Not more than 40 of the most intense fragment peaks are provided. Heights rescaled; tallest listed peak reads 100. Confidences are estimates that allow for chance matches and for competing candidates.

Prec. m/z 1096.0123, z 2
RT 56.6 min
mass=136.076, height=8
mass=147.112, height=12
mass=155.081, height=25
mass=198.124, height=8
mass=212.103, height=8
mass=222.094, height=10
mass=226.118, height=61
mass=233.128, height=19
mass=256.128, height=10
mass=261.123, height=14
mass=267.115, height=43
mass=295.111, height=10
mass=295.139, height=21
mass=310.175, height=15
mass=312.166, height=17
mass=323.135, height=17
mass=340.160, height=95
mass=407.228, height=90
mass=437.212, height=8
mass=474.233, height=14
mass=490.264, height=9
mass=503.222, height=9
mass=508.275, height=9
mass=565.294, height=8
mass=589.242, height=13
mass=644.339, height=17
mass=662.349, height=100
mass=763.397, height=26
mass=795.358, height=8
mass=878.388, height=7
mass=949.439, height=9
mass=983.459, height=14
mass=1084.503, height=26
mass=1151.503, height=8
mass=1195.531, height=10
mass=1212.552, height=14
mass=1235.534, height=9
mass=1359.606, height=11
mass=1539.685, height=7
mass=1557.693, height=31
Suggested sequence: MYPGANPTFQTGYTPGTPYK
Estimated probability: 90%
Runners-up: nothing close
Modified residues: none
Molecular formula: C101H143N23O30S
Calculated monoisotopic mass: 2190.0092 Da
Explained intensity: 71%
Bonds covered: 8 of 19
From protein: Myelin-associated neurite-outgrowth inhibitor (FAM168B, A1KXE4)
Protein's organism: Homo sapiens
Stretches of unproven order: M1-Y2, P3-Y13
Matched peaks: y1 = 147.112 | y2 = 310.175 | y3 = 407.228 | y4 = 508.275 | y5 = 565.294 | y6 = 662.349 | y7 = 763.397 | b2 = 295.111 | y4-H2O = 490.264 | y6-H2O = 644.339 | a2 = 267.115 | PG internal = 155.081 | NP internal = 212.103 | PGA internal = 226.118 | YP-CO internal = 233.128 | TPG internal = 256.128 | YP internal = 261.123 | PGAN internal = 340.160 | PGANP internal = 437.212 | PTFQ internal = 474.233 | imm Y = 136.076

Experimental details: The sample comes from Homo sapiens. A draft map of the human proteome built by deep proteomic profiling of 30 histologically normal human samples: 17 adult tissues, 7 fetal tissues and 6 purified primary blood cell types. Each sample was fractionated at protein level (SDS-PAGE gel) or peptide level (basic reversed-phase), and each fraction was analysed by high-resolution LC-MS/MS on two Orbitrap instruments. Sample details: clinical group: histologically normal; time: adult; material: CD8+ T cells; extract: basic reversed-phase peptide fractionation; method: basic reversed-phase fractionation, LTQ Orbitrap Elite; fraction: 17. Fragmented by HCD.